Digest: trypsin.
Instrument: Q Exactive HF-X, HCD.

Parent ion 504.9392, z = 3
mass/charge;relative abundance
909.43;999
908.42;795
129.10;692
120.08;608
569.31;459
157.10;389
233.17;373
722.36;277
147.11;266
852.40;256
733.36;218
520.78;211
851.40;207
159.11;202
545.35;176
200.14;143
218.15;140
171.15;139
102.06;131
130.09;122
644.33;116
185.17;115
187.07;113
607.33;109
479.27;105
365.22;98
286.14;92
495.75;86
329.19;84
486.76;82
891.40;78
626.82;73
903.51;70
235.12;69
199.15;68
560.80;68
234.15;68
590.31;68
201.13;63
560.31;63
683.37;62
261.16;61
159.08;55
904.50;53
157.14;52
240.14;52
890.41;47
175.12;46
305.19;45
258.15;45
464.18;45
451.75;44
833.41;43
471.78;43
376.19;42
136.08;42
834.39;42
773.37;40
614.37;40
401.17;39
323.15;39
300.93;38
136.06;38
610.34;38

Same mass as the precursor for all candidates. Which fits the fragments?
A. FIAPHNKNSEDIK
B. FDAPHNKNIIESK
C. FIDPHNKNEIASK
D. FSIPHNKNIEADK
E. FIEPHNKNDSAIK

Answer: C
b and y ions matched in the spectrum: 4 for A, 3 for B, 10 for C, 2 for D and 4 for E.

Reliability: 0.99
Peaks accounted for: 147.11 y1 +K; 234.15 y2 +S; 305.19 y3 +A; 903.51 y8; 520.78 y9 2+ +H; 569.31 y10 2+ +P; 626.82 y11 2+ +D; 683.37 y12 2+ +I; 261.16 b2 +FI; 376.19 b3 +D; 129.10 y1-H2O; 130.09 y1-NH3; 201.13 y4-NH3 2+; 644.33 y6-NH3; 560.31 y10-H2O 2+; 560.80 y10-NH3 2+; 233.17 a2; 102.06 E immonium; 120.08 F immonium